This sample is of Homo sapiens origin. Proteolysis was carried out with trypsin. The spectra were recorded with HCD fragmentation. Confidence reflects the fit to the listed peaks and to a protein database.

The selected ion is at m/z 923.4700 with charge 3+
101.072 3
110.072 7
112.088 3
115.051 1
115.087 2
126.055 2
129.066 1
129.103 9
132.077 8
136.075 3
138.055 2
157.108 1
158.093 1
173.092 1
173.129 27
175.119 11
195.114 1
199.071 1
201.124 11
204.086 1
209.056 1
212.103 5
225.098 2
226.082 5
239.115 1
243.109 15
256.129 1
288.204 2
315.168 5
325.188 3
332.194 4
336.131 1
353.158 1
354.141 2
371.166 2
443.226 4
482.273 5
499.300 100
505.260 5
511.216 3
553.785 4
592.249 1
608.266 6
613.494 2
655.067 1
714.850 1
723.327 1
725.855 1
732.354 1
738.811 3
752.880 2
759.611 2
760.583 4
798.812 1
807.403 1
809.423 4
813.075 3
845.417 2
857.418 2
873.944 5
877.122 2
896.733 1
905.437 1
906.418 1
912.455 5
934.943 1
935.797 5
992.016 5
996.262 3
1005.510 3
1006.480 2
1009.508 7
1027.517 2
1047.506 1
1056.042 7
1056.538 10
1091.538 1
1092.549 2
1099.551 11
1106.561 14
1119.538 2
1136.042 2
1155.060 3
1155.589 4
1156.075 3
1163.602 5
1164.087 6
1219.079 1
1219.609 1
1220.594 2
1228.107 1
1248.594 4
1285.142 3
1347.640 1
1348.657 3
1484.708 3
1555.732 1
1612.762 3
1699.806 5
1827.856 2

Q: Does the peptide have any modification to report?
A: No, there is none to report.

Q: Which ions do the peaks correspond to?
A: 175.119 (y1 +R), 288.204 (y2 +L), 499.300 (y4 +PN), 912.455 (y8), 1009.508 (y9 +P), 505.260 (y9++), 1106.561 (y10 +P), 553.785 (y10++), 1220.594 (y11 +N), 752.880 (y13++ +QR), 809.423 (y14++ +L), 873.944 (y15++ +E), 992.016 (y17++ +HV), 1056.042 (y19++ +GA), 1099.551 (y20++ +S), 1163.602 (y21++ +Q), 201.124 (b2 +SI), 315.168 (b3 +N), 443.226 (b4 +Q), 157.108 (y1-H2O), 158.093 (y1-NH3), 482.273 (y4-NH3), 1155.060 (y21-NH3++), 906.418 (b9-NH3), 173.129 (a2), 129.066 (internal GA), 195.114 (internal PP), 212.103 (internal NP), 243.109 (internal NQ), 325.188 (internal PNL), 353.158 (internal SGAH), 371.166 (internal NQQ), 511.216 (internal PPNSD), 608.266 (internal PPPNSD), 101.072 (Q immonium), 110.072 (H immonium), 112.088 (R-NH3 immonium), 1056.538 (y19++ 13C)

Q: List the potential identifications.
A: SINQQSGAHVELQRNPPPNSDPNLR
Conf.: 99%

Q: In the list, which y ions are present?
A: y1, y2, y4, y8, y9, y10, y11, y13, y14, y15, y17, y19, y20 and y21.